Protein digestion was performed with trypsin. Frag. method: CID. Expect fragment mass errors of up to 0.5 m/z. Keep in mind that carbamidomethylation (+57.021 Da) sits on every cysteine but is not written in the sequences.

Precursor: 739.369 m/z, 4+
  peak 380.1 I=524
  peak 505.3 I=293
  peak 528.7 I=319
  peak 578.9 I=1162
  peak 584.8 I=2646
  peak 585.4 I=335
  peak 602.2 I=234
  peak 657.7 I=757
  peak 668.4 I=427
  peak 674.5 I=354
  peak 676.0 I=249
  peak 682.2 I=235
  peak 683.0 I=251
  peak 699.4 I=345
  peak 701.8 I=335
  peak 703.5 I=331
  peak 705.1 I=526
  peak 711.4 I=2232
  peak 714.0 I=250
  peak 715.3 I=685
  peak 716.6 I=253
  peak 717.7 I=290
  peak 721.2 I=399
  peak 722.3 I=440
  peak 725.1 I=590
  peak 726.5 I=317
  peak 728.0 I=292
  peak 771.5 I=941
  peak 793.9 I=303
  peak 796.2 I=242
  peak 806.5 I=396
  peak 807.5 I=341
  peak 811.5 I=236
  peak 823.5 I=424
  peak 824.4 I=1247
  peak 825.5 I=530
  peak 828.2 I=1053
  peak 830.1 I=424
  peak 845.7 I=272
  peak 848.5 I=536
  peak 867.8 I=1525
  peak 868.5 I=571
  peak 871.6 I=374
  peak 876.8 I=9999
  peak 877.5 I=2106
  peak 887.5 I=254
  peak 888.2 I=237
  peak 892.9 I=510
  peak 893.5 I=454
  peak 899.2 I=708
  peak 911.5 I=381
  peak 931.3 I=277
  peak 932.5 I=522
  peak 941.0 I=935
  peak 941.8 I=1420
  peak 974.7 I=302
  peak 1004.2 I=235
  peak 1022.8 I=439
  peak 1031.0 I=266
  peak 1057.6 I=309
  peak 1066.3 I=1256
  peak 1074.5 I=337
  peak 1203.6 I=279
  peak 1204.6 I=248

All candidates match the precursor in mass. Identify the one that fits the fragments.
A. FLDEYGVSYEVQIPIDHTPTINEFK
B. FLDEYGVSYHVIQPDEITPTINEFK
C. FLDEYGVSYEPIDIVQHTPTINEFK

Select C (FLDEYGVSYEPIDIVQHTPTINEFK). The number of matched b and y ions is 17 for A, 13 for B and 20 for C.

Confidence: confident
Marked peaks:
| m/z | ion |
|---|---|
| 876.8 | y15^2 |
| 584.8 | y15^3 |
| 711.4 | y18^3 |
| 867.8 | y15-H2O^2 or y15-NH3^2 |
| 1066.3 | y18^2 |
| 824.4 | b7 |
| 828.2 | y14^2 |
| 771.5 | y13^2 |
| 941.0 | y16^2 |
| 848.5 | y7 |
| 825.5 | b7+i |
| 668.4 | b5 |
| 911.5 | b8 |
| 1074.5 | b9 |
| 505.3 | b4 |
| 1203.6 | b10 |
| 714.0 | y12^2 |
| 1204.6 | b10+i |